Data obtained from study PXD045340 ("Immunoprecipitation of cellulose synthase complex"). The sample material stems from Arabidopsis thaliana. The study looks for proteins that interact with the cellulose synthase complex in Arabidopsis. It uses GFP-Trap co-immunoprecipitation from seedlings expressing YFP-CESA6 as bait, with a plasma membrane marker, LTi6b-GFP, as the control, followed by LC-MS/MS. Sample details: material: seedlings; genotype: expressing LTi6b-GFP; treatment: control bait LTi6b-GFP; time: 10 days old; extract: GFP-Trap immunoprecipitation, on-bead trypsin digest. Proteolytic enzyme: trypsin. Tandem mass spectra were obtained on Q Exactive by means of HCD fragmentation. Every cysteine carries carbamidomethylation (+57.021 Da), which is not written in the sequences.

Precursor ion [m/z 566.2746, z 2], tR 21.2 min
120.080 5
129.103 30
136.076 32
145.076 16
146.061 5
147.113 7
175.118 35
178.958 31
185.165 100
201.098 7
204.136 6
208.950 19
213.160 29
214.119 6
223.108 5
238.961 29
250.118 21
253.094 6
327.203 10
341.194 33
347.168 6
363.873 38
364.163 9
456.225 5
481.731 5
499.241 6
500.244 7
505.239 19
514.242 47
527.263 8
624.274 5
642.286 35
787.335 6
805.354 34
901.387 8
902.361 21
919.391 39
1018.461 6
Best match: LVNYGEDHGK [very high, 99%]
PTMs: none; Elemental formula: C49H74N14O17; Precursor mass error: -0.9 ppm; Explained intensity: 57%; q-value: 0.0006; Cleavage: one end was not made by the enzyme; Residues the ladder does not order: G5-E6
Matched peaks: 129.103 [y1-H2O]; 136.076 [imm Y]; 147.113 [y1]; 185.165 [a2]; 204.136 [y2]; 213.160 [b2]; 214.119 [internal VN]; 253.094 [internal DH]; 327.203 [b3]; 341.194 [y3]; 456.225 [y4]; 624.274 [y6-H2O]; 642.286 [y6]; 787.335 [y7-H2O]; 805.354 [y7]; 901.387 [y8-H2O]; 902.361 [y8-NH3]; 919.391 [y8]; 1018.461 [y9]